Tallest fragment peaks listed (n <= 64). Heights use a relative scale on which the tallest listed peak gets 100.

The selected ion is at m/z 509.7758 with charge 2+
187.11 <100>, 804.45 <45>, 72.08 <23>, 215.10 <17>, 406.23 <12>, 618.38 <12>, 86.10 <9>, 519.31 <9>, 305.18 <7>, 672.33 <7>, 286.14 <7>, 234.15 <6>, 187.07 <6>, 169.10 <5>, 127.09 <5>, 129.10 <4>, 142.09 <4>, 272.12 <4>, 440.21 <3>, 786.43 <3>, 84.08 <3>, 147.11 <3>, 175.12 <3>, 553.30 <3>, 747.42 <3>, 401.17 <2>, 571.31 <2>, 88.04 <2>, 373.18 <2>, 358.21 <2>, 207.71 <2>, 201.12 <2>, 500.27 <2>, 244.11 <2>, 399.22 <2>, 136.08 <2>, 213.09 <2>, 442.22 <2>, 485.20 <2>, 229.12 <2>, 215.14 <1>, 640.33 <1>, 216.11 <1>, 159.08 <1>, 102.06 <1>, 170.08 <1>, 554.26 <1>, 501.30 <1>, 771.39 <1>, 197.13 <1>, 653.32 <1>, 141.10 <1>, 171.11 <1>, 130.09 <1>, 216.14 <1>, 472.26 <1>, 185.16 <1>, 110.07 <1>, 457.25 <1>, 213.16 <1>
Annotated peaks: 147.11 y1 +K, 234.15 y2 +S, 305.18 y3 +A, 406.23 y4 +T, 519.31 y5 +L, 618.38 y6 +V, 747.42 y7 +E, 804.45 y8 +G, 215.10 b2 +DV, 272.12 b3 +G, 401.17 b4 +E, 129.10 y1-18, 130.09 y1-17, 216.14 y2-18, 501.30 y5-18, 786.43 y8-18, 88.04 a1, 187.11 a2, 373.18 a4, 159.08 int. AS, 185.16 int. VL-28, 187.07 int. GE, 197.13 int. LT-18, 201.12 int. EV-28, 213.16 int. VL, 215.14 int. LT, 229.12 int. EV, 286.14 int. VGE, 399.22 int. GEVL, 72.08 imm V, 84.08 imm K-17, 86.10 imm L/I, 102.06 imm E
What it could be:
1. DVGEVLTASK	near certain, 99%
Chemical formula: C43H75N11O17
Monoisotopic mass: 1017.5342 Da
Order taken from the database: D1-V2

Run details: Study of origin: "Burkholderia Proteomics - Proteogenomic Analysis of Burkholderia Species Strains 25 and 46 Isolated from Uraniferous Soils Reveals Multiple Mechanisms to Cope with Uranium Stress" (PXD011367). Organism(s): Burkholderia sp. H5.7(2011). Sample conditions: strain: SRS-46; genome: SAMN08567954; material: cells; treatment: untreated (no uranium); dose: 0 µM uranium; time: 1 day; medium: 4 M medium with 0.04% yeast extract. Peptides were generated by digestion with trypsin. Source instrument: Q Exactive.